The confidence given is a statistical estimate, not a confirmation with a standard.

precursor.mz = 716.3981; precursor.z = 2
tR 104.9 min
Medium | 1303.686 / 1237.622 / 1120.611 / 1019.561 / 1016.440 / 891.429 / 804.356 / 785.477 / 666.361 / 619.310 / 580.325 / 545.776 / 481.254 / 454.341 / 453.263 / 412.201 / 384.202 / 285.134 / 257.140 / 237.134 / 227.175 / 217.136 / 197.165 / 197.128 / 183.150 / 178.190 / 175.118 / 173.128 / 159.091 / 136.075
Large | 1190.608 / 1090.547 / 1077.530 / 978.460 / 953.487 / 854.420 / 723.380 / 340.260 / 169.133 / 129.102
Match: KLLVSGWWGMVR
Match confidence: almost certain, 99%
PTMs: none | Calculated monoisotopic mass: 1430.7857 Da | Precursor error: -2.8 ppm | Source protein: Delta(14)-sterol reductase TM7SF2 (TM7SF2, O76062) | Location: 336-347 | Measured neutral mass: 1430.782 Da | Stretches of unproven order: G6-V11
Annotated peaks: y8 at 978.46; y10 at 1190.61; y9 at 1077.53; y1 at 175.12; y11 at 1303.69; y7 at 891.43; b4 at 454.34; immonium W at 159.09

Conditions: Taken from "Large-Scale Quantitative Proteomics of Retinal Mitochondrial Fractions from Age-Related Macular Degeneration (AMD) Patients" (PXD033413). This one is from Homo sapiens. Recorded for this sample: material: retinal pigment epithelium, organelle-enriched fraction; clinical group: early AMD (Minnesota Grading System stage 2). Protein cleavage by trypsin. Measured on Orbitrap Fusion Lumos.